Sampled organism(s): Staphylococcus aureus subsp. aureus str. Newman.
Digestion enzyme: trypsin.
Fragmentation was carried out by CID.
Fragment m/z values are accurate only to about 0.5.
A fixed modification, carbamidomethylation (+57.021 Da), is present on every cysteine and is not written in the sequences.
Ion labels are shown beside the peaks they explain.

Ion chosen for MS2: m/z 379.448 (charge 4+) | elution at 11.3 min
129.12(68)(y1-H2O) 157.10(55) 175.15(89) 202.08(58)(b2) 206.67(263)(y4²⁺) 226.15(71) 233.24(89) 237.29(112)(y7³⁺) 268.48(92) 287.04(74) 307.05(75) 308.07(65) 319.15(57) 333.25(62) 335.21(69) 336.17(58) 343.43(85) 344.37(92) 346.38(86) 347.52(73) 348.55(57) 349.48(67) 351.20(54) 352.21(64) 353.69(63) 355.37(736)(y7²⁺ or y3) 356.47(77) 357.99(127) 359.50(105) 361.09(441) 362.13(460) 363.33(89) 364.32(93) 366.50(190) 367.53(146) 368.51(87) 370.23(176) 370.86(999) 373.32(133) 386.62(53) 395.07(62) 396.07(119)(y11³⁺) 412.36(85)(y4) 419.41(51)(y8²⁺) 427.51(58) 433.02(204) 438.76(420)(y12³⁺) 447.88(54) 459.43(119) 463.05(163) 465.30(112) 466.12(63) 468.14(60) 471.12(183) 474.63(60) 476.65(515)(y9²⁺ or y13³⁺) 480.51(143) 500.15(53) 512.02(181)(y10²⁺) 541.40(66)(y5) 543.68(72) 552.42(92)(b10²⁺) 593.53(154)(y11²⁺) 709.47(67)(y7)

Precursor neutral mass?
It is 1513.763 Da, since (m/z − 1.00728) × 4 gives that value.

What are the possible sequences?
SNKYANKPAEGHAK
Confidence: near certain

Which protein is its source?
Large ribosomal subunit protein uL3 (rplC, A6QJ92), residues 65 to 78.

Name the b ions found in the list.
b2 and b10.